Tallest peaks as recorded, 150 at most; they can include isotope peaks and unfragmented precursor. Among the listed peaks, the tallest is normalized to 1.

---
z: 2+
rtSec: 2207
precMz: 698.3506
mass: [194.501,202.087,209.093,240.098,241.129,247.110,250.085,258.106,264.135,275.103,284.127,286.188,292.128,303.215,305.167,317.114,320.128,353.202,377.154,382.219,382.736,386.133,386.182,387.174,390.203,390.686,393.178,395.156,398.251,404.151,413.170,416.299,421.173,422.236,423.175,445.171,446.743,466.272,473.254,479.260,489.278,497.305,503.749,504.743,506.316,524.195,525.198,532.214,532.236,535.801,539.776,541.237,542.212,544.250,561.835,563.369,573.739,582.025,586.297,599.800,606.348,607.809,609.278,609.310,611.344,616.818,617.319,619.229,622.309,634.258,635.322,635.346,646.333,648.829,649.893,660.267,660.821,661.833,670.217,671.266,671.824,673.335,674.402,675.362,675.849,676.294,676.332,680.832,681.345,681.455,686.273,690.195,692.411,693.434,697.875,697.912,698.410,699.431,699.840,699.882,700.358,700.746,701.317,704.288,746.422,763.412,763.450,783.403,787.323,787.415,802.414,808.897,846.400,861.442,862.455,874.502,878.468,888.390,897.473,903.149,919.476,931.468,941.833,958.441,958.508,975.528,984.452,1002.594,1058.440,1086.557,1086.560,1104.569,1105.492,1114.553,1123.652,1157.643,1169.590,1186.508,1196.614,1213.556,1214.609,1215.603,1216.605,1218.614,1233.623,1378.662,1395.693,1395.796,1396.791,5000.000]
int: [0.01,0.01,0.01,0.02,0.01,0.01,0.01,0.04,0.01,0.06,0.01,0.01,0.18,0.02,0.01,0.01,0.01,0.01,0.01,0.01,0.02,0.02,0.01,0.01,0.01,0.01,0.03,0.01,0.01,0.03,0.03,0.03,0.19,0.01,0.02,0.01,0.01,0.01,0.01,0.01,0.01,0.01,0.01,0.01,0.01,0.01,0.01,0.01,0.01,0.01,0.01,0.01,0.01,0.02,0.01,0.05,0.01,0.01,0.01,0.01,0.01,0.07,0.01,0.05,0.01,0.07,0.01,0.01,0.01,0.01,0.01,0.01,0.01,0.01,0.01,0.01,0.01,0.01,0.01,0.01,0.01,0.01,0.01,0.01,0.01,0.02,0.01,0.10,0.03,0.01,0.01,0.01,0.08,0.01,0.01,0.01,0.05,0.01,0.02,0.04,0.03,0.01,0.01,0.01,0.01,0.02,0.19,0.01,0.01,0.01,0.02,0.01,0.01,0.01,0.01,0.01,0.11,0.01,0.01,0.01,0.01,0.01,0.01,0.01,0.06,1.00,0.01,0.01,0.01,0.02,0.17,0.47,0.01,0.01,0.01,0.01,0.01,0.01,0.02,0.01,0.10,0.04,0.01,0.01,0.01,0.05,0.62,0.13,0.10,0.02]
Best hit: YQEPDAEFLKR
P(correct): 0.99
Modifications: none; Molecular formula: C63H94N16O20; Precursor error: +2.6 ppm; Matched intensity: 66%; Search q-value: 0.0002; Observed mass: 1394.687 Da; Residues whose order the peaks leave open: K10-R11
Fragment annotation: 264.135 -> a2, 275.103 -> b2-NH3, 284.127 -> PDA internal, 286.188 -> y2-NH3, 292.128 -> b2, 303.215 -> y2, 390.203 -> EFL internal, 393.178 -> a3, 404.151 -> b3-NH3, 413.170 -> EPDA internal, 416.299 -> y3, 421.173 -> b3, 479.260 -> y8-H2O^2, 563.369 -> y4, 607.809 -> y10-H2O^2, 616.818 -> y10^2, 617.319 -> y10^2 M+1, 674.402 -> y5-H2O, 676.294 -> a6, 686.273 -> b6-H2O, 692.411 -> y5, 704.288 -> b6, 746.422 -> y6-NH3, 763.450 -> y6, 861.442 -> y7-NH3, 878.468 -> y7, 958.508 -> y8-NH3, 975.528 -> y8, 1086.557 -> y9-H2O, 1104.569 -> y9, 1214.609 -> y10-H2O, 1215.603 -> y10-H2O M+1, 1216.605 -> y10-H2O M+2, 1395.693 -> p

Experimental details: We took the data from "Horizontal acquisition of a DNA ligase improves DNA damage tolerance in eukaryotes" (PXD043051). The material is from Adineta vaga. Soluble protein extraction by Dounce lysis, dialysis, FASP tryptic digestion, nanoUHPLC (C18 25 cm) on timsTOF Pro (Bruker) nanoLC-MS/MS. The sample: material: whole animal soluble protein extract. Digestion: trypsin. Tandem mass spectra were obtained on timsTOF Pro.